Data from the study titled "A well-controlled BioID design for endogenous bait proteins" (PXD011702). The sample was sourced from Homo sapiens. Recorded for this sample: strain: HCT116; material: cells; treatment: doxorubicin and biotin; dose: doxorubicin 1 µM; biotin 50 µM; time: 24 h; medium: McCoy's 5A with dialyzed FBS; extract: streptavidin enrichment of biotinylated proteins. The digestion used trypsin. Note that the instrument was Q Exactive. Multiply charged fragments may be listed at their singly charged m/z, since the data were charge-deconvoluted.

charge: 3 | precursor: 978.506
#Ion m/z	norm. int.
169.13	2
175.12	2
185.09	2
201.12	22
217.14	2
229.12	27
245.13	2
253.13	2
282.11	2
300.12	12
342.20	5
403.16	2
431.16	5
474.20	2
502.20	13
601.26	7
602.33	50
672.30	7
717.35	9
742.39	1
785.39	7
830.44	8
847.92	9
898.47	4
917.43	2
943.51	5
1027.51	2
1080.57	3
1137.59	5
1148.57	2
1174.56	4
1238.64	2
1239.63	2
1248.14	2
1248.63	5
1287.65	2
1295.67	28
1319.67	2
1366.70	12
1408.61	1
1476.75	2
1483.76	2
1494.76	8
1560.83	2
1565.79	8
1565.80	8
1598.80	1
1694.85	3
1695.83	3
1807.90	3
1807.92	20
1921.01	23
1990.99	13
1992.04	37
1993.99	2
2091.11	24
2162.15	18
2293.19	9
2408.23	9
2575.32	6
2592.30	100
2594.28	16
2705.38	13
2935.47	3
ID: DLLPSDMAVALLEAQAGTGHIIDPATSAR
Conf.: confident
Modifications: none | Elemental formula: C126H209N35O43S | Calculated monoisotopic mass: 2932.4964 Da | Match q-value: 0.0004 | Organism: Homo sapiens | Measured neutral mass: 2932.496 Da
Peak annotations:
y1+: 175.12
internal PS: 185.09
a2+: 201.12
b2+: 229.12
internal PSD-H2O: 282.11
internal PSD: 300.12
b3+: 342.20
internal PSDM: 431.16
internal PSDMA: 502.20
internal PSDMAV: 601.26
y6+: 602.33
y7+: 717.35
y8+: 830.44
y17++: 847.92
y9+: 943.51
y10+: 1080.57
y11+: 1137.59
y12+: 1238.64
y25-NH3++: 1239.63
y25++: 1248.14
y25++ M+1: 1248.63
y26-H2O++: 1287.65
y13+: 1295.67
y14+: 1366.70
y15-H2O+: 1476.75
y15+: 1494.76
y16+: 1565.80
y17+: 1694.85
y18+: 1807.92
y19+: 1921.01
b20+: 1990.99
y20+: 1992.04
y21+: 2091.11
y22+: 2162.15
y23+: 2293.19
y24+: 2408.23
y26+: 2592.30
y27+: 2705.38